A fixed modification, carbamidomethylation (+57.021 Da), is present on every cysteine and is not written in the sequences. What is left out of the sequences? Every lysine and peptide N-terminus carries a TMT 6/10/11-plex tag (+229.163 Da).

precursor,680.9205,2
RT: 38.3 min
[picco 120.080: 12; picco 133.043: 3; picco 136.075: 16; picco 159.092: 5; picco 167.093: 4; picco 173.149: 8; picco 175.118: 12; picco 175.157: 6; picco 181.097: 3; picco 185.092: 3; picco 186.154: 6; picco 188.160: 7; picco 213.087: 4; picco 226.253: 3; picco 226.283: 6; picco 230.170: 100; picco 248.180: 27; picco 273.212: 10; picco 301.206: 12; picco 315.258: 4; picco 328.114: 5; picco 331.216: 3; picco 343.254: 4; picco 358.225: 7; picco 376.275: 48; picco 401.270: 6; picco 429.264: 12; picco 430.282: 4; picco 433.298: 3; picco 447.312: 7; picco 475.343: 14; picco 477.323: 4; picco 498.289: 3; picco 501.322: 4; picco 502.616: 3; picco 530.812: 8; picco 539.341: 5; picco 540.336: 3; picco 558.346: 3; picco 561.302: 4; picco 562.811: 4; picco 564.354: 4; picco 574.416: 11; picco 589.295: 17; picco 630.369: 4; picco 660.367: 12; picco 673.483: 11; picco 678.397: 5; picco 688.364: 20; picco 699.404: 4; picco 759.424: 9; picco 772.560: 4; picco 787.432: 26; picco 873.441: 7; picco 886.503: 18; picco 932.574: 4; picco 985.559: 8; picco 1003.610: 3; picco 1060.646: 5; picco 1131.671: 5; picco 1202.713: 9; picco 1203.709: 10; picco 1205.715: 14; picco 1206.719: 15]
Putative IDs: {"AGACVVVVK": 0.99}
Mods: only the fixed ones
Elemental formula: C55[13C]8H111N13[15N]2O15S
Monoisotopic mass: 1359.8314 Da
Precursor mass error: -3.6 ppm
Intensity explained: 56%
Bond coverage: 8 of 8
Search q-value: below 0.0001
Source protein: Kelch-like protein 4 (KLHL4, Q9C0H6)
Position in protein: 708-716
Protein's organism: Homo sapiens
Measured neutral mass: 1359.826 Da
Fragment assignments: y(1) 376.275, y(2) 475.343, y(3) 574.416, y(4) 673.483, y(5) 772.560, y(6) 932.574, y(7) 1003.610, y(8) 1060.646, b(1) 301.206, b(2) 358.225, b(3) 429.264, b(4) 589.295, b(5) 688.364, b(6) 787.432, b(7) 886.503, b(8) 985.559, a(1) 273.212, a(3) 401.270, a(4) 561.302, a(5) 660.367, C(cam) immonium 133.043, intact tag 230.170

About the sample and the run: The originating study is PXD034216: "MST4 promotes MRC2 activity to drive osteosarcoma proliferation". Organism of origin: Homo sapiens. Experimental condition: strain: SaOS-2; material: osteosarcoma cells; tmt mix: MST4 overexpression and empty vector control, three replicates each. Digested with trypsin. Acquisition details: instrument Orbitrap Fusion, fragmentation HCD.